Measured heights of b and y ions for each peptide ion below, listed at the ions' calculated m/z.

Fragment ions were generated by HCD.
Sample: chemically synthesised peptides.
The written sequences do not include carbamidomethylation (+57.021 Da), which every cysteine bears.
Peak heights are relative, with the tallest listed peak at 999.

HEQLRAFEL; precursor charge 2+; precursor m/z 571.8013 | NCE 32
132.102	81	y1
267.109	483	b2
332.680	74	b5(2+)
368.198	107	b6(2+)
395.167	52	b3
441.733	136	b7(2+)
506.254	369	b8(2+)
508.251	35	b4
635.351	99	y5
664.353	44	b5
735.390	45	b6
748.435	198	y6
876.494	888	y7
882.458	88	b7
1005.536	999	y8
1011.501	75	b8

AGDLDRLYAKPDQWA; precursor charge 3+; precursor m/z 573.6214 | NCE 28
129.066	291	b2
244.093	324	b3
276.134	375	y2
314.656	80	b6(2+)
452.730	79	b8(2+)
616.273	138	y5
628.305	141	b6
658.336	241	b12(2+)
681.844	178	y11(2+)
722.365	969	b13(2+)
738.386	353	y12(2+)
741.389	284	b7
744.367	127	y6
795.899	618	y13(2+)
815.405	446	y7
824.410	999	y14(2+)
904.452	341	b8
975.489	730	b9
1103.584	108	b10

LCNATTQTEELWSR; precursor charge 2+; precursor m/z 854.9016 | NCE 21
175.119	125	y1
262.151	773	y2
274.122	988	b2
388.165	334	b3
448.230	769	y3
459.202	715	b4
560.250	325	b5
561.314	350	y4
661.297	183	b6
690.357	304	y5
718.344	202	y12(2+)
789.356	281	b7
798.360	454	y13(2+)
819.400	396	y6
890.404	111	b8
920.447	782	y7
1019.446	90	b9
1048.506	563	y8
1148.489	131	b10
1149.553	967	y9
1250.601	999	y10
1261.573	242	b11
1321.638	362	y11
1435.681	780	y12
1447.652	209	b12
1534.684	32	b13

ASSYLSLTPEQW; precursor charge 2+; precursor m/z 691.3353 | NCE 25
159.076	37	b2
205.097	399	y1
333.156	182	y2
409.172	80	b4
522.256	163	b5
559.251	999	y4
609.288	68	b6
660.299	669	y5
722.372	88	b7
773.383	48	y6
823.420	196	b8
860.415	193	y7
973.499	54	y8
1049.515	62	b10
1177.573	83	b11

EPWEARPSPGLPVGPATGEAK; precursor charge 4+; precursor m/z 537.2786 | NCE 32
147.113	284	y1
218.150	381	y2
227.103	70	b2
337.179	658	y7(2+)
347.193	27	y3
365.690	259	y8(2+)
404.214	209	y4
413.182	37	b3
463.751	192	y10(2+)
505.262	524	y5
520.293	34	y11(2+)
554.265	263	b10(2+)
576.299	478	y6
610.807	999	b11(2+)
613.262	38	b5
659.333	40	b12(2+)
673.352	490	y7
730.373	813	y8
737.378	48	b14(2+)
769.363	56	b6
829.441	108	y9
866.416	309	b7
900.457	41	b18(2+)
926.494	84	y10
953.448	42	b8
1107.522	74	b10
1220.606	162	b11

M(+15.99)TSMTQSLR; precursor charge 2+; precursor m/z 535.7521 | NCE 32
175.119	132	y1
249.090	365	b2
288.203	49	y2
302.674	21	y5(2+)
336.122	47	b3
368.195	14	y6(2+)
375.235	197	y3
503.294	226	y4
604.341	632	y5
735.382	454	y6
822.414	999	y7
923.461	225	y8

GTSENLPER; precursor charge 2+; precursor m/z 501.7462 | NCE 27
159.076	157	b2
175.119	73	y1
246.108	12	b3
257.653	2	y4(2+)
304.162	33	y2
314.674	12	y5(2+)
375.151	22	b4
379.196	8	y6(2+)
401.214	999	y3
422.712	102	y7(2+)
473.235	25	y8(2+)
489.194	17	b5
514.298	253	y4
602.278	50	b6
628.341	470	y5
699.331	2	b7
757.384	162	y6
828.373	5	b8
844.416	364	y7

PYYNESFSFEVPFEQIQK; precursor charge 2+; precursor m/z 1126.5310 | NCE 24
147.113	37	y1
261.123	146	b2
275.171	83	y2
388.255	70	y3
424.187	103	b3
516.314	96	y4
538.230	73	b4
645.357	46	y5
667.272	205	b5
754.304	95	b6
792.425	27	y6
889.478	999	y7
901.373	70	b7
988.546	166	y8
996.473	21	y16(2+)
1117.589	237	y9
1135.473	32	b9
1351.689	223	y11
1363.584	295	b11
1498.758	100	y12
1585.790	106	y13
1714.832	28	y14
1828.875	29	y15

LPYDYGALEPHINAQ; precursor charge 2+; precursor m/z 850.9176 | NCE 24
147.076	117	y1
211.144	231	b2
218.114	86	y2
332.156	155	y3
374.207	135	b3
445.241	88	y4
489.234	326	b4
582.299	69	y5
606.804	16	y11(2+)
628.801	346	b11(2+)
652.298	217	b5
664.318	10	y12(2+)
679.352	999	y6
685.343	213	b12(2+)
709.319	70	b6
742.364	415	b13(2+)
745.849	73	y13(2+)
777.883	614	b14(2+)
780.356	212	b7
794.376	781	y14(2+)
808.395	291	y7
893.440	161	b8
921.479	189	y8
992.516	102	y9
1022.483	382	b9
1049.537	352	y10
1119.536	16	b10
1212.601	189	y11
1256.595	99	b11
1327.628	154	y12
1369.679	122	b12
1483.722	11	b13
1490.691	156	y13
1554.759	18	b14
1587.744	19	y14

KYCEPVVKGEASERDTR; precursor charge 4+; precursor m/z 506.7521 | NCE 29
175.119	52	y1
274.151	47	y4(2+)
276.167	999	y2
292.166	37	b2
339.649	58	b5(2+)
383.527	166	y10(3+)
389.184	12	b6(2+)
391.194	16	y3
416.549	162	y11(3+)
417.707	109	y7(2+)
452.196	24	b3
481.923	569	y13(3+)
510.739	987	y9(2+)
524.937	25	y14(3+)
531.276	16	b9(2+)
545.272	12	b14(3+)
547.295	10	y4
574.786	756	y10(2+)
578.281	524	y15(3+)
581.239	329	b4
583.614	480	b15(3+)
595.797	15	b10(2+)
624.321	586	y11(2+)
632.635	629	y16(3+)
673.855	72	y12(2+)
678.292	69	b5
722.381	406	y13(2+)
777.360	220	b6
786.902	135	y14(2+)
866.918	43	y15(2+)
876.428	112	b7

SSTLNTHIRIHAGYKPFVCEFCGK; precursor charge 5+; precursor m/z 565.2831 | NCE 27
147.113	198	y1
175.071	999	b2
204.134	99	y2
364.165	179	y3
400.657	110	y6(2+)
511.233	160	y4
572.252	289	y9(2+)
656.991	241	y16(3+)
694.685	259	y17(3+)
740.372	218	y18(3+)
746.342	163	y12(2+)
774.054	308	y19(3+)
781.860	161	y13(2+)
800.307	390	y6
812.068	672	y20(3+)
849.763	126	y21(3+)
899.375	199	y7
1143.496	162	y9

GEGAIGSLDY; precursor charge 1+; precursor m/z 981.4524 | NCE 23
297.108	100	y2
315.130	213	b4
410.192	84	y3
428.214	374	b5
485.235	124	b6
554.246	625	y5
572.267	318	b7
667.330	999	y6
685.352	480	b8
795.388	232	y8
800.378	882	b9

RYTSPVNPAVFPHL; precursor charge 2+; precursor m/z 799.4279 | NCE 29
269.161	404	y2
320.172	5	b2
366.214	999	y3
409.711	41	b7(2+)
421.219	9	b3
458.238	144	b8(2+)
493.756	224	b9(2+)
508.251	30	b4
513.282	245	y4
543.291	139	b10(2+)
589.322	7	y11(2+)
612.350	35	y5
616.825	32	b11(2+)
665.351	23	b12(2+)
683.388	7	y6
704.373	49	b6
733.881	207	b13(2+)
780.440	76	y7
818.416	213	b7
894.483	17	y8
915.468	11	b8
986.505	118	b9
1085.574	410	b10
1090.604	17	y10
1177.636	4	y11
1232.642	861	b11
1329.695	8	b12
1441.747	7	y13

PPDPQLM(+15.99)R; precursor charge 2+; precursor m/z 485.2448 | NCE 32
175.119	267	y1
195.113	89	b2
310.140	420	b3
322.154	52	y2
330.679	418	y5(2+)
388.192	45	y6(2+)
407.193	39	b4
435.238	73	y3
436.718	686	y7(2+)
535.251	71	b5
563.297	90	y4
648.335	77	b6
660.350	999	y5
775.377	153	y6
795.371	40	b7
872.429	405	y7